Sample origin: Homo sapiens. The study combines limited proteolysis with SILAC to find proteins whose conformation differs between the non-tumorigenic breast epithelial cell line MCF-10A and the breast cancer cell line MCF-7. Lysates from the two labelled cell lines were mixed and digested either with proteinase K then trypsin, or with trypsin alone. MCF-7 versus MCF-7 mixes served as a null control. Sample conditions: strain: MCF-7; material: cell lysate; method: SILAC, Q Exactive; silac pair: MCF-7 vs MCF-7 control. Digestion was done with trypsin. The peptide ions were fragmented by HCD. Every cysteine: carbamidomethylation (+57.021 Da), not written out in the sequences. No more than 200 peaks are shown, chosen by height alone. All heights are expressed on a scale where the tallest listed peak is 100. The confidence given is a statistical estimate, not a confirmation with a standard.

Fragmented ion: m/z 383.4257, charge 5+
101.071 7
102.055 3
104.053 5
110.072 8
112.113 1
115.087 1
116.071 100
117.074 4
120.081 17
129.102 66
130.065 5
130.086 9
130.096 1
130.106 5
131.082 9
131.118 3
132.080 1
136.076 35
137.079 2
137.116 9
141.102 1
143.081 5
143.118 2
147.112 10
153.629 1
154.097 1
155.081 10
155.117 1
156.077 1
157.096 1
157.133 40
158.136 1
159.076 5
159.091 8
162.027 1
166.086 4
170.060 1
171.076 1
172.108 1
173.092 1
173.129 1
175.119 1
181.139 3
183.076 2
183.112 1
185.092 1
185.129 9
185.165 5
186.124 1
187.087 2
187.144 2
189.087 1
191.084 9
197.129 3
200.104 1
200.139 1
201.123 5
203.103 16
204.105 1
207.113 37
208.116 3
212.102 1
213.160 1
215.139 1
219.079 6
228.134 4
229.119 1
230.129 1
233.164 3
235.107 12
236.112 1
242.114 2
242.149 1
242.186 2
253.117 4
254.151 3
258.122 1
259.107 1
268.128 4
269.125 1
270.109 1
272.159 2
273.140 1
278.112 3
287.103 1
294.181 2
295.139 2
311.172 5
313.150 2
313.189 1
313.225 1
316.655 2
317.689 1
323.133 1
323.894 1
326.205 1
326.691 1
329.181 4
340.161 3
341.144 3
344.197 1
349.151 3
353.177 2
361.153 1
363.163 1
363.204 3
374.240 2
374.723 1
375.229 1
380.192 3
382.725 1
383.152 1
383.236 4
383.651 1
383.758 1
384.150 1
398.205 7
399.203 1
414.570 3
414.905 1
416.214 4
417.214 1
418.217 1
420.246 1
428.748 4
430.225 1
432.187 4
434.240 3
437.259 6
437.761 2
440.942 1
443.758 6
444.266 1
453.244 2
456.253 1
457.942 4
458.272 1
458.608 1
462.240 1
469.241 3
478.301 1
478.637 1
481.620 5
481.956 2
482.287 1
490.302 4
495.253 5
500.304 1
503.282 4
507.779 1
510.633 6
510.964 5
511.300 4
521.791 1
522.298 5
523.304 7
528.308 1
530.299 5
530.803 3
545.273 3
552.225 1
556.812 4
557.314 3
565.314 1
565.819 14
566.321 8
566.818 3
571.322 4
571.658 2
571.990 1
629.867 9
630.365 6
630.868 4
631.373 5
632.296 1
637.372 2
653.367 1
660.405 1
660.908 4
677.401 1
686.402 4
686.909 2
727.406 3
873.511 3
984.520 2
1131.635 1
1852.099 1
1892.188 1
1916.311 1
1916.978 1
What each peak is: y1 +K 147.112 | y3 +NL 374.240 | y4 +E 503.282 | y8 873.511 | y8²⁺ 437.259 | y9²⁺ +W 530.299 | y10²⁺ +A 565.819 | y11²⁺ +K 629.867 | y11³⁺ 420.246 | y12²⁺ +L 686.402 | y12³⁺ 457.942 | y13³⁺ +A 481.620 | y14³⁺ +S 510.633 | b2 +AL 185.129 | b3 +Q 313.189 | y1-H2O 129.102 | y1-NH3 130.086 | y2-H2O 242.186 | y8-NH3²⁺ 428.748 | y9-NH3²⁺ 521.791 | y10-H2O²⁺ 556.812 | y12-H2O²⁺ 677.401 | b5-H2O 453.244 | b7-H2O 637.372 | a2 157.133 | int(SAL-H2O) 254.151 | int(SAL) 272.159 | int(ALK) 313.225 | imm Q 101.071 | imm E 102.055 | imm W 159.091 | a2 13C 158.136 | y8²⁺ 13C 437.761 | y13³⁺ 13C 481.956 | y13³⁺ 13C2 482.287 | y14³⁺ 13C 510.964 | y14³⁺ 13C2 511.300 | y9²⁺ 13C 530.803 | y10-H2O²⁺ 13C 557.314 | y10²⁺ 13C 566.321 | y10²⁺ 13C2 566.818 | y11²⁺ 13C 630.365 | y11²⁺ 13C2 630.868 | y11²⁺ 13C3 631.373 | y12²⁺ 13C 686.909
Suggested sequence: ALQASALKAWGGKKENLK
Certainty: high
Mods: none
Precursor mass error: +1.4 ppm
Backbone bonds with an ion: 12 of 17
Source protein: Fructose-bisphosphate aldolase A (ALDOA, P04075)
Position in protein: 305-322
Organism: Homo sapiens
Residues the ladder does not order: A1-L2, G11-K14, N16-L17